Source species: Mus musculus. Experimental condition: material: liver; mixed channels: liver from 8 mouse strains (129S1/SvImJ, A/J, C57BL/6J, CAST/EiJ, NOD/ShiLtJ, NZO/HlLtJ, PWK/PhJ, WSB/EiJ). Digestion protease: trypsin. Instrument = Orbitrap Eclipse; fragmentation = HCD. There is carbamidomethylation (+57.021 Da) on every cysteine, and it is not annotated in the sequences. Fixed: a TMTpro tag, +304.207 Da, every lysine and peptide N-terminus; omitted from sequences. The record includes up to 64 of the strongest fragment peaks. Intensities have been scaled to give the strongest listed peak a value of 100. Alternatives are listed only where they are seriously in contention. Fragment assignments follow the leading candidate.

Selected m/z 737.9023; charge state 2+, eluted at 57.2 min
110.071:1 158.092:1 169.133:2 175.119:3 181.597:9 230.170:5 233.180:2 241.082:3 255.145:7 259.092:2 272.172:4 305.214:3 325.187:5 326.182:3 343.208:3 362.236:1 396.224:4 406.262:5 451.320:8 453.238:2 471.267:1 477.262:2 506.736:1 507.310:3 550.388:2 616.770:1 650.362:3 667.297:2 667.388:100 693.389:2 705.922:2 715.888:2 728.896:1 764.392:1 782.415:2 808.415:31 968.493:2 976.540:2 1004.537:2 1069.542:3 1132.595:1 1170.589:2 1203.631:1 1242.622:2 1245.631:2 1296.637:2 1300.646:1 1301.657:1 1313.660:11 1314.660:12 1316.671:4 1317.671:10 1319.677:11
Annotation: 667.388 -> y6, 808.415 -> b4, 255.145 -> y2-NH3, 325.187 -> PVQ internal, 406.262 -> b1, 272.172 -> y2, 396.224 -> PVQA internal, 305.214 -> cleaved tag, 1069.542 -> y9, 650.362 -> y6-NH3, 507.310 -> b2, 343.208 -> y3, 326.182 -> y3-NH3, 175.119 -> y1, 1004.537 -> b6, 968.493 -> y8, 693.389 -> b3, 976.540 -> a6, 782.415 -> y7, 728.896 -> parent-H2O++, 1203.631 -> b8, 1132.595 -> b7, 471.267 -> y4, 158.092 -> y1-NH3
Assignment: TTWDPVQAPR 99%
Mods: only the fixed ones
Elemental formula: C60[13C]7H104N16[15N]2O19
Mass error: -0.0 ppm
Share of listed intensity explained: 64%
Cleavages seen: 8 of 9
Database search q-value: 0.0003
From protein: Cytochrome P450 2D9 (Cyp2d9, P11714)
Protein's organism: Mus musculus
Stretches of unproven order: P5-V6